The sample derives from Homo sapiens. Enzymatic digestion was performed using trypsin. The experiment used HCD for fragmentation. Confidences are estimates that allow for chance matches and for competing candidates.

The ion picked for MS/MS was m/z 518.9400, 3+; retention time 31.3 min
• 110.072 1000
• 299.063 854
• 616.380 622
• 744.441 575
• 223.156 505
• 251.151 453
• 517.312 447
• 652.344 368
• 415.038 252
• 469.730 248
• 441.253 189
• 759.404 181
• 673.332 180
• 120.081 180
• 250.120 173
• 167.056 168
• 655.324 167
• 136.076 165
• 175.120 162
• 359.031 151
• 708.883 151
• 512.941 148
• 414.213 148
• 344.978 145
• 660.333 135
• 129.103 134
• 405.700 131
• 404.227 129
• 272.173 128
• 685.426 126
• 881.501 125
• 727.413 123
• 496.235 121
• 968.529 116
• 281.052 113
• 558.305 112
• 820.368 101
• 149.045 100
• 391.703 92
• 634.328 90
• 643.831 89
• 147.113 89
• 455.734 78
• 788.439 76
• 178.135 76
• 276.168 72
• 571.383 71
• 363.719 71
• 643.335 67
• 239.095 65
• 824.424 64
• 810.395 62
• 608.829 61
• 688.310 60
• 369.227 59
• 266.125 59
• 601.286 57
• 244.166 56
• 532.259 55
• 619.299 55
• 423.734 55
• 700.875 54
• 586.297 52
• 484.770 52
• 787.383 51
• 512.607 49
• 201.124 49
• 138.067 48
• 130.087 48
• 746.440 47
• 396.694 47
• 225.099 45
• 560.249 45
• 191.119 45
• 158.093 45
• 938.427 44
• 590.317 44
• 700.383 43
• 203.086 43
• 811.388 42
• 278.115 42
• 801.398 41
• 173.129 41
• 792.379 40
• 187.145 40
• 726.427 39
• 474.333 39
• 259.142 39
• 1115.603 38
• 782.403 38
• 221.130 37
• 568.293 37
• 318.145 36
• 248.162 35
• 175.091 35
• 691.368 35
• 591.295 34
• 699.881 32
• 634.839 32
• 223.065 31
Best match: HLSTFSHQVLQTR via the M+1 peak
Conf.: high
Lower-ranked matches: none found
Calculated mass: 1552.8110 Da | Share of listed intensity explained: 58% | Taxon: Homo sapiens | Precursor neutral mass: 1553.798 Da (M+1 peak) | Order taken from the database: none
Assigned peaks:
- 110.072: imm H
- 120.081: imm F
- 158.093: y1-NH3
- 173.129: internal LS-CO
- 175.120: y1
- 201.124: internal LS
- 223.156: a2
- 225.099: internal SH
- 251.151: b2
- 259.142: y2-NH3
- 266.125: internal HQ
- 276.168: y2
- 363.719: y6-H2O 2+
- 396.694: b7-H2O 2+
- 404.227: y3
- 405.700: b7 2+
- 441.253: y7 2+
- 469.730: b8 2+
- 484.770: y8 2+
- 512.607: p-H2O 3+
- 512.941: p-NH3 3+
- 517.312: y4
- 558.305: y9 2+
- 568.293: b5-H2O
- 586.297: b5
- 608.829: y10 2+
- 616.380: y5
- 643.335: y11-H2O 2+
- 643.831: y11-NH3 2+
- 652.344: y11 2+
- 655.324: b6-H2O
- 673.332: b6
- 699.881: y12-H2O 2+
- 700.383: y12-H2O 2+ iso1
- 708.883: y12 2+
- 726.427: y6-H2O
- 727.413: y6-NH3
- 744.441: y6
- 782.403: a7
- 792.379: b7-H2O
- 810.395: b7
- 881.501: y7
- 968.529: y8
- 1115.603: y9